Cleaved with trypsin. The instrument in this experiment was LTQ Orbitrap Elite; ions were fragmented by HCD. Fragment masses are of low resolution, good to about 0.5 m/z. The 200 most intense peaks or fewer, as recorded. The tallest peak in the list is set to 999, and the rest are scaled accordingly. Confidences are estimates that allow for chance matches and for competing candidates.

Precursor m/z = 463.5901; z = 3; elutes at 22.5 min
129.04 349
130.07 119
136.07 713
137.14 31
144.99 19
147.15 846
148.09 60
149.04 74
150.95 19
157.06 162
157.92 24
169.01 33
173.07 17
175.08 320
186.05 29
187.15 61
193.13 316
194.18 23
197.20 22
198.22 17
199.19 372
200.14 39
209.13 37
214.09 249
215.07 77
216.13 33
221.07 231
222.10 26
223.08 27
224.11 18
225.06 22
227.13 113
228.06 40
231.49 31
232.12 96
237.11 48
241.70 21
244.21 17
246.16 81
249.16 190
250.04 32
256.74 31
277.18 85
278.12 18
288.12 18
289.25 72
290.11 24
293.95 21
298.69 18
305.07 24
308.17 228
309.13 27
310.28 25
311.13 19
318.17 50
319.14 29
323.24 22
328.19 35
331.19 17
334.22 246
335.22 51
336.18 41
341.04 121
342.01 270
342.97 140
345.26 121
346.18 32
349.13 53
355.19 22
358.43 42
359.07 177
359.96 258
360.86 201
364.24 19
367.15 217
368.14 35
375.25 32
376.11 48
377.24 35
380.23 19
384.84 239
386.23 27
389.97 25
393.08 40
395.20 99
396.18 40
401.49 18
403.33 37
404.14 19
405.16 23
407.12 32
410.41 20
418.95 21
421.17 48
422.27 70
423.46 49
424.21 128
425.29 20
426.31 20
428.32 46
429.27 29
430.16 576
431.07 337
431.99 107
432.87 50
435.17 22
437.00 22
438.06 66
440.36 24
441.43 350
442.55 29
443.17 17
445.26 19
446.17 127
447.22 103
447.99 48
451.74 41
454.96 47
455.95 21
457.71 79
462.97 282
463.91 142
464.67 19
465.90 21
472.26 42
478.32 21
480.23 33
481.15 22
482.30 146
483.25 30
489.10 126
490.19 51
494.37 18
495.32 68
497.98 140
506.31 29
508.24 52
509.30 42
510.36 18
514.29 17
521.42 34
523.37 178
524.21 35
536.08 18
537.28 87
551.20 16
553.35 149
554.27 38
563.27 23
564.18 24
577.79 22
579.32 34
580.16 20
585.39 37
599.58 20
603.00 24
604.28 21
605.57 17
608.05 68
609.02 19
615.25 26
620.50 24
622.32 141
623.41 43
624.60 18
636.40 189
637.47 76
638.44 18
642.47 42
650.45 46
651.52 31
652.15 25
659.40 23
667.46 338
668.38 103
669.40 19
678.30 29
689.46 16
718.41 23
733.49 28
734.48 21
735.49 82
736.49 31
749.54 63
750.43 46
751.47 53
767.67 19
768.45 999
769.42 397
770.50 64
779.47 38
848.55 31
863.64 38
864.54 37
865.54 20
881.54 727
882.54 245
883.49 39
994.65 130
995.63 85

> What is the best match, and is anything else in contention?
SSGYIITNAHVVK
Est. probability: 99%
Other possibilities: none in contention

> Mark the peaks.
129.04 (y1-H2O), 136.07 (imm(Y)), 147.15 (y1), 157.06 (b2-H2O), 175.08 (b2), 214.09 (b3-H2O), 232.12 (b3), 246.16 (y2), 277.18 (y5(2+)), 334.22 (y6(2+)), 345.26 (y3), 367.15 (a4), 384.84 (y7(2+)), 395.20 (b4), 441.43 (y8(2+)), 482.30 (y4), 483.25 (y4+i), 497.98 (y9(2+)), 508.24 (b5), 553.35 (y5), 554.27 (y5+i), 622.32 (b12(2+)), 667.46 (y6), 668.38 (y6+i), 768.45 (y7), 769.42 (y7+i), 881.54 (y8), 882.54 (y8+i), 994.65 (y9), 995.63 (y9+i)

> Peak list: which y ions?
y1, y2, y3, y4, y5, y6, y7, y8 and y9.

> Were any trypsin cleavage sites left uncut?
Missed sites: 0.